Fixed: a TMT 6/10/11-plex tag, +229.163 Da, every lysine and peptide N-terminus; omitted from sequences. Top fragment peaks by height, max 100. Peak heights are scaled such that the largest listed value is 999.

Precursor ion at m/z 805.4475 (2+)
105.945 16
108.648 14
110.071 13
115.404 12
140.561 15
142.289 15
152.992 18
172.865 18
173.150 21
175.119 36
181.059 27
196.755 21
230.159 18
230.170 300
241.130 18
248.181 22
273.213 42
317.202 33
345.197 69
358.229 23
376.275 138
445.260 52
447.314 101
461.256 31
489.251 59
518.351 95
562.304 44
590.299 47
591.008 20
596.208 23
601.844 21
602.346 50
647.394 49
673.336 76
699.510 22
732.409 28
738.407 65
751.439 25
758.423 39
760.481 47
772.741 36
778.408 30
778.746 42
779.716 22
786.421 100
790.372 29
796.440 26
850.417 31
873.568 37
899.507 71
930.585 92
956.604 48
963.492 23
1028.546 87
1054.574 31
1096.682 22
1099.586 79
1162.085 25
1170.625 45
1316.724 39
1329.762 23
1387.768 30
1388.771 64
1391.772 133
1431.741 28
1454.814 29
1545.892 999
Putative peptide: DGSTM[+15.9949]LIEAAK (confidence 0.99)
Error: +0.4 ppm | Bond coverage: 9 of 10 | Order not fixed by the main ion series: G2-S3
Marked peaks: intact tag 230.170 | a1 317.202 | b1 345.197 | y1 376.275 | y2 447.314 | a3 461.256 | b3 489.251 | y3 518.351 | a4 562.304 | b4 590.299 | y4 647.394 | b5-CH4SO 673.336 | y5 760.481 | b6-CH4SO 786.421 | prec-H2O++ 796.440 | b6 850.417 | y6 873.568 | b7-CH4SO 899.507 | y7-CH4SO 956.604 | b7 963.492 | b8-CH4SO 1028.546 | b9-CH4SO 1099.586 | b10-CH4SO 1170.625

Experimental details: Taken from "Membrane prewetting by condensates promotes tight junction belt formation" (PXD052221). In terms of species, the sample is from Canis lupus familiaris. Conditions of this sample: strain: MDCK-II. The proteins were cleaved with trypsin. Mass spectrometer used: Orbitrap Fusion Lumos.